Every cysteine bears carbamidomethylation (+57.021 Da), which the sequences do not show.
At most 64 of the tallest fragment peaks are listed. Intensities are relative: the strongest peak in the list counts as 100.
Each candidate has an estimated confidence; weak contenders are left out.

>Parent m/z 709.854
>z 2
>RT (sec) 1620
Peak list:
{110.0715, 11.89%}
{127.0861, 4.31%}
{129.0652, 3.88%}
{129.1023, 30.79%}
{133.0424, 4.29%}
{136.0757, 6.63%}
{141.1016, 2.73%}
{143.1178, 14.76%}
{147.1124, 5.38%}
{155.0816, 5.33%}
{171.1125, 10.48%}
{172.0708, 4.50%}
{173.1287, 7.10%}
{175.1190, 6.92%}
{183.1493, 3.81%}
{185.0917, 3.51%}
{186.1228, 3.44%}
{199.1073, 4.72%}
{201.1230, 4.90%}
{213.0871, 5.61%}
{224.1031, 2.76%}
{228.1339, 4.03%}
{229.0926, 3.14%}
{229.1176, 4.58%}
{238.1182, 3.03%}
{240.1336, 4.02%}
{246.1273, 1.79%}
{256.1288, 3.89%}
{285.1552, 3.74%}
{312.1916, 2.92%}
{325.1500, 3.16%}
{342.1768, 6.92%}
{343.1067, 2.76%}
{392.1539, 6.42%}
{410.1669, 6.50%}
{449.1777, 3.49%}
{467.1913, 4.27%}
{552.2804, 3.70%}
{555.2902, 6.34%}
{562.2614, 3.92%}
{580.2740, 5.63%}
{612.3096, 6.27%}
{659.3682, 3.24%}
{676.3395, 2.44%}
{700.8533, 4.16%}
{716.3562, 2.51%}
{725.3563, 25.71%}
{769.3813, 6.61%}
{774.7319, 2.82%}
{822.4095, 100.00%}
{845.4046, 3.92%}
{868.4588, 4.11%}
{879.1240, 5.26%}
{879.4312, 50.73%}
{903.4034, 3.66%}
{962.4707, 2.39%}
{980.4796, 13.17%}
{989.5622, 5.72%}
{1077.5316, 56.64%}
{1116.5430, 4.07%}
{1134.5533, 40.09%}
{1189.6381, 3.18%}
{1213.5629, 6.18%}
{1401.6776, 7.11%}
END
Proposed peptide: GLNGPTGPP(+15.99)GP(+15.99)P(+15.99)GPR, probability 35%; or GLNGPTGPP(+15.99)GPP(+15.99)GP(+15.99)R, probability 35%; or something else, probability 30%
Localization is not certain.
Observed mass: 1417.693 Da
Annotation for the first candidate: 822.4095 (y8), 1077.5316 (y11), 879.4312 (y9), 1134.5533 (y12), 725.3563 (y7), 143.1178 (a2), 980.4796 (y10), 171.1125 (b2), 175.1190 (y1), 342.1768 (b4), 555.2902 (y5), 612.3096 (y6), 580.2740 (b7-NH3), 155.0816 (int. GP), 199.1073 (int. PT), 172.0708 (int. NG), 127.0861 (int. GP-CO), 700.8533 (precursor-H2O²⁺), 1116.5430 (y12-H2O), 228.1339 (int. LN), 256.1288 (int. GPT), 285.1552 (b3), 325.1500 (b4-NH3), 238.1182 (int. GPT-H2O), 676.3395 (b8-H2O), 962.4707 (y10-H2O)

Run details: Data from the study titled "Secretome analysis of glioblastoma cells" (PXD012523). Species of origin: Homo sapiens. Experimental condition: strain: LN308 glioblastoma cell line; material: conditioned medium (secretome); medium: serum-free DMEM; extract: ethanol-precipitated proteins, tryptic digest. Proteolytic enzyme: trypsin. MS used: Q Exactive.